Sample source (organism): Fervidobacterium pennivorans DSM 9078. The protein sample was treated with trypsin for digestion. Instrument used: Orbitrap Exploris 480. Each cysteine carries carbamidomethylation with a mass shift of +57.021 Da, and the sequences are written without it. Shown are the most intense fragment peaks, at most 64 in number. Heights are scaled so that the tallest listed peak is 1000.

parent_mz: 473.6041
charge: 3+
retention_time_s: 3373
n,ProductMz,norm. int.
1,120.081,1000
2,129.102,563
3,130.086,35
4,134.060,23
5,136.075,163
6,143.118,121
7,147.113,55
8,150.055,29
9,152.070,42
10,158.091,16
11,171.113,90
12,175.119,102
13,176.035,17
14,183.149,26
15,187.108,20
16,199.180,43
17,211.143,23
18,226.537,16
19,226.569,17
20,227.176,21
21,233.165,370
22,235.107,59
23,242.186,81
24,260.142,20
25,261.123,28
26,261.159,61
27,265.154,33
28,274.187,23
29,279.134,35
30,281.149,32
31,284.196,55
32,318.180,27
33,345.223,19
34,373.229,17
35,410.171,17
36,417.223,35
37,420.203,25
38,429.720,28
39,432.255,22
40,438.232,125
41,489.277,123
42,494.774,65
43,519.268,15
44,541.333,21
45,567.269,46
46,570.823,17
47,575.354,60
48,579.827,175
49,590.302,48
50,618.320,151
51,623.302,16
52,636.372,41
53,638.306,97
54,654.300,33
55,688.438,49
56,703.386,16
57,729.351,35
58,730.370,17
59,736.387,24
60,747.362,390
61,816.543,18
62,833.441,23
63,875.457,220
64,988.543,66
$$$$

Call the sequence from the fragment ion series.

Converting the precursor at m/z 473.6041 (3+) to neutral mass gives 1417.790 Da.

The y series goes from the C-terminus, and its starting value is water plus a proton (19.018):
y1 175.119: +156.101 = R
y2 274.187: +99.068 = V
y3 345.223: +71.036 = A
y4 432.255: +87.032 = S
y5 489.277: +57.022 = G
y6 618.320: +129.043 = E
y7 747.362: +129.042 = E
y8 875.457: +128.095 = K
y9 988.543: +113.086 = L/I
From the last y ion to the whole peptide (MH+): 430.25 = residues not identified by this step

With a proton (1.007) as the starting point, the b ladder from the N-terminus reads:
b2 261.159: +260.152 = a gap that could be F + L/I
b3 318.180: +57.021 = G

Given the precursor mass, the b ion at 318.180 and the y ion at 988.543 break bonds that are 113.08 apart: L/I

The steps fix <gap 260.152>GLLKEEGSAVR, where a mass stands for residues that they leave open. I and L are not distinguished.

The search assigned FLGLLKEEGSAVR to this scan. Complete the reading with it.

Gap 260.152 -> FL (260.152)
Total: 1417.793 Da calculated, 1417.790 Da from the precursor.

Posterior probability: 99%
Marked peaks: 120.081 [immonium F]; 747.362 [y7]; 233.165 [a2]; 875.457 [y8]; 579.827 [y11²⁺]; 618.320 [y6]; 438.232 [y8²⁺]; 489.277 [y5]; 143.118 [LG-CO internal]; 175.119 [y1]; 171.113 [LG internal]; 242.186 [LK internal]; 988.543 [y9]; 494.774 [y9²⁺]; 261.159 [b2]; 284.196 [LGL internal]; 199.180 [LL-CO internal]; 636.372 [y12²⁺]; 729.351 [y7-H2O]; 429.720 [y8-NH3²⁺]; 318.180 [b3]; 274.187 [y2]; 432.255 [y4]; 227.176 [LL internal]; 345.223 [y3]; 570.823 [y11-H2O²⁺]; 158.091 [y1-NH3]